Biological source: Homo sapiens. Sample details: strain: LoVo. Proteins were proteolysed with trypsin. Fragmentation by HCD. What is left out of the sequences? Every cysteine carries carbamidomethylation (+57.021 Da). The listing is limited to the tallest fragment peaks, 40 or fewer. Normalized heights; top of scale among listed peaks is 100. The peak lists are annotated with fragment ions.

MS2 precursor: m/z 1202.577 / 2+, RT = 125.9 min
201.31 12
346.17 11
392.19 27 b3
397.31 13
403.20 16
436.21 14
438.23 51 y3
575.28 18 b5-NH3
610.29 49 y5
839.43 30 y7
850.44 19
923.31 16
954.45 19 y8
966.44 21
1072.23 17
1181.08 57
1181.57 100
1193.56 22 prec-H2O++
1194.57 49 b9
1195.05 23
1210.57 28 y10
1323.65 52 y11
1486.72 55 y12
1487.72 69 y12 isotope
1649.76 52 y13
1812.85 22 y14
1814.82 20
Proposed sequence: [Carbamyl]-YGKSLYYYIQQDTKGDYQK
Chance of being right: 99%
Mods: carbamylation on the N-terminus; Molecular formula: C110H158N26O35; Monoisotopic mass: 2403.1383 Da; Share of listed intensity explained: 62%; Observed mass: 2403.139 Da